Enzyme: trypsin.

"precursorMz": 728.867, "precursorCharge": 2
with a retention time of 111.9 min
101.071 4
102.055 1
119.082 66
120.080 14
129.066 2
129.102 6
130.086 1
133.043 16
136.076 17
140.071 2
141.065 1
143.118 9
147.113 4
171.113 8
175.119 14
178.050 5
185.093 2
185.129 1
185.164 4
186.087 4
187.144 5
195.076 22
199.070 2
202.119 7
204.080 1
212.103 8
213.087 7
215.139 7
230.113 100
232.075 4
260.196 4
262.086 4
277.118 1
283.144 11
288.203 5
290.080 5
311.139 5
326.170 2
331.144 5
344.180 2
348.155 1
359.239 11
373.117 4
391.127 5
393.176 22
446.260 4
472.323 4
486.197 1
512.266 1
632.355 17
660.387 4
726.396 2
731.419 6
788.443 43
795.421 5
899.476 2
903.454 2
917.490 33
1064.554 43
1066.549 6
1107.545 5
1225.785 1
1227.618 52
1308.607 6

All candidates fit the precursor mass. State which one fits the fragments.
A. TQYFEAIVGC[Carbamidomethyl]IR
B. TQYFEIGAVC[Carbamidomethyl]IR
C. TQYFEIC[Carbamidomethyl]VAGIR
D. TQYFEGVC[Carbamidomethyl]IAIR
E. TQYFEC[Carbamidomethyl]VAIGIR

Result: D, TQYFEGVC[Carbamidomethyl]IAIR. Number of matched b and y ions: 8 for A, 8 for B, 8 for C, 12 for D and 8 for E.

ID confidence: confident, 99%
Interpreted peaks:
* 101.071 = imm Q
* 102.055 = imm E
* 120.080 = imm F
* 133.043 = imm C(cam)
* 136.076 = imm Y
* 175.119 = y1+
* 185.129 = int. IA
* 202.119 = a2+
* 212.103 = b2-H2O+
* 213.087 = b2-NH3+
* 230.113 = b2+
* 277.118 = int. FE
* 283.144 = int. YF-CO
* 288.203 = y2+
* 311.139 = int. YF
* 359.239 = y3+
* 393.176 = b3+
* 472.323 = y4+
* 632.355 = y5+
* 731.419 = y6+
* 788.443 = y7+
* 899.476 = y8-H2O+
* 917.490 = y8+
* 1064.554 = y9+
* 1227.618 = y10+